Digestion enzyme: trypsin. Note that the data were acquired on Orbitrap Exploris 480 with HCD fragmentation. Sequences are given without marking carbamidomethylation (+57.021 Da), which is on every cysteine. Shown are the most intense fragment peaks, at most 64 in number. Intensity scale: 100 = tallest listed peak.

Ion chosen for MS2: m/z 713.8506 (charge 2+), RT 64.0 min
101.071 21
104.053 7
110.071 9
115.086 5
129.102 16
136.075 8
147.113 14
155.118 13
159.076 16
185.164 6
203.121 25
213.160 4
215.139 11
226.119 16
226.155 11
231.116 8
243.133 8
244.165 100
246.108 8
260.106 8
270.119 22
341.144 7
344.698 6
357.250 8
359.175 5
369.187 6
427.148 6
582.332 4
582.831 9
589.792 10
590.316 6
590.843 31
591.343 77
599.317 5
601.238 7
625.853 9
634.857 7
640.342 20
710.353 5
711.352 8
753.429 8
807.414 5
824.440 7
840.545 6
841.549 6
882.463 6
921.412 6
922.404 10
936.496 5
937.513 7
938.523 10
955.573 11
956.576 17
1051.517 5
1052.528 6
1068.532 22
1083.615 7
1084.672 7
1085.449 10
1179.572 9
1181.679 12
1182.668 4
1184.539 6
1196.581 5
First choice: VMQGEEIGTLVHN [0.99]
Mods: none
Formula: C60H99N17O21S
Precursor error: -3.9 ppm
Matched intensity: 25%
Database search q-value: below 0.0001
Residues whose order the peaks leave open: V1-M2, G4-E5, G8-L10, H12-N13
Matched peaks: 101.071: Q immonium, 104.053: M immonium, 110.071: H immonium, 203.121: a2, 231.116: b2, 270.119: y2, 359.175: b3, 369.187: y3, 589.792: y11-18(2+), 640.342: y6, 753.429: y7, 882.463: y8, 1051.517: y10-17, 1052.528: y10-17 13C, 1068.532: y10, 1179.572: y11-17, 1196.581: y11